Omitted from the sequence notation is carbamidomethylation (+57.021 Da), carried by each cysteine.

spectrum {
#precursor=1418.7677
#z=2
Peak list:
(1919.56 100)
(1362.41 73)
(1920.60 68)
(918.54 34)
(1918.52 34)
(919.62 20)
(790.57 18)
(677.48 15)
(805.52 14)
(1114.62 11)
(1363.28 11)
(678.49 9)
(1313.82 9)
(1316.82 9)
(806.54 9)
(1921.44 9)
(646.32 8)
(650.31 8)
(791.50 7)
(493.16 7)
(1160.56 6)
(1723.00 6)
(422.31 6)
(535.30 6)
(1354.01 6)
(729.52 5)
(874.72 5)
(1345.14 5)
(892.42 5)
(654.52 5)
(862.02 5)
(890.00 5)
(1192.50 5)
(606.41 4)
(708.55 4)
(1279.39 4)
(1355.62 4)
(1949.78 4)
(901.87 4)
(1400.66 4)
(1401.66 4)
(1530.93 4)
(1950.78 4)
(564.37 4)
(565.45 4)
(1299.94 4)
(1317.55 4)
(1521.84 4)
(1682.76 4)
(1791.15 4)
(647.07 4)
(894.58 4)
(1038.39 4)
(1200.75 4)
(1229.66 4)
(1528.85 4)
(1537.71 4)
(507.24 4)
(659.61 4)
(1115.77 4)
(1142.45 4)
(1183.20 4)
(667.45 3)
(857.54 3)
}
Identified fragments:
646.32 → y(6)
1114.62 → y(10)
1229.66 → y(11)
1316.82 → y(12)
1528.85 → y(14)
1313.82 → y(25)++
1362.41 → y(26)++
422.31 → b(5)
535.30 → b(6)
606.41 → b(7)
677.48 → b(8)
790.57 → b(9)
919.62 → b(10)
1723.00 → b(17)
791.50 → b(9) iso1
1115.77 → y(10) iso1
Best candidate: IPPGGIAALQ(+0.98)PEYVISDLLEIAAIEDK [leaning, 80%]
Precursor neutral mass: 2835.521 Da

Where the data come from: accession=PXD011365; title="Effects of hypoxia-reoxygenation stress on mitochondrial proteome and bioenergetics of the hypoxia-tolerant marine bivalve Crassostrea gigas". Organism(s): Magallana gigas. Sample conditions: material: gill mitochondria; extract: phosphoprotein-enriched mitochondrial proteins. The protease here was trypsin. Expect fragment mass errors of up to 0.5 m/z.